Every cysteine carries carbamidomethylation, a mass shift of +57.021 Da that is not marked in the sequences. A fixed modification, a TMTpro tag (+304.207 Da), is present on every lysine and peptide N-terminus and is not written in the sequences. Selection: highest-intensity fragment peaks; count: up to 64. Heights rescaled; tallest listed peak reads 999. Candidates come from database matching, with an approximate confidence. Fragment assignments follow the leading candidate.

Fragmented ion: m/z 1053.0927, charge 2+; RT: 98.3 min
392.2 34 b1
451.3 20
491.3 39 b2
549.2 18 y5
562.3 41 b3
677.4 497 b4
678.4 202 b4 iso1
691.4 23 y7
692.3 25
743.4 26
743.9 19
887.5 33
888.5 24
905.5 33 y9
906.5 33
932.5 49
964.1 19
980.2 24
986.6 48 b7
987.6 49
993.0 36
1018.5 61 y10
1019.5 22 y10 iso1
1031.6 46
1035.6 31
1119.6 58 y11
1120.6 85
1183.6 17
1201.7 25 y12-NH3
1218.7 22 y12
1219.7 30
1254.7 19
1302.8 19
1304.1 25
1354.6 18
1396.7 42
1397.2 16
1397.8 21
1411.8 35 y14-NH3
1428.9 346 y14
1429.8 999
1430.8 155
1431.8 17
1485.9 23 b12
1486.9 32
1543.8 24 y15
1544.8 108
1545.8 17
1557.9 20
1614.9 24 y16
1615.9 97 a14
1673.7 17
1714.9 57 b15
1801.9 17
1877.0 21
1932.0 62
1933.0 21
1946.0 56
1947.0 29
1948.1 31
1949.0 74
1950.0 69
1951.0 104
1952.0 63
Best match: SVADPLVTLTLAASATDR
Est. probability: 0.99
PTMs: only the fixed ones
Molecular formula: C85[13C]7H158N22[15N]2O31
Monoisotopic mass: 2104.1700 Da
Error: +0.4 ppm
Bond coverage: 12 of 17
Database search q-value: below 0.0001
From protein: Hydride transferase 1 (KY5_1235, A0A291Q409)
Residues: 66-83
Residues whose order the peaks leave open: P5-L6, T10-L11, S14-A15, T16-R18

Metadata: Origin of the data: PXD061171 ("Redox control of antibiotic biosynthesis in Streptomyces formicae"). This one is from Streptomyces formicae. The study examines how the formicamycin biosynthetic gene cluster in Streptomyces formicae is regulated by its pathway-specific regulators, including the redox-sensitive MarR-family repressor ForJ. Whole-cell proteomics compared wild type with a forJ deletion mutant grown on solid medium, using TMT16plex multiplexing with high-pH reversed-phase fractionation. Conditions of this sample: material: whole-cell biomass; medium: SFM agar; time: 5 days growth. enzyme=trypsin. The spectra come from Orbitrap Eclipse, and fragmentation was by CID. MS2 resolution: low (0.5 m/z tolerance).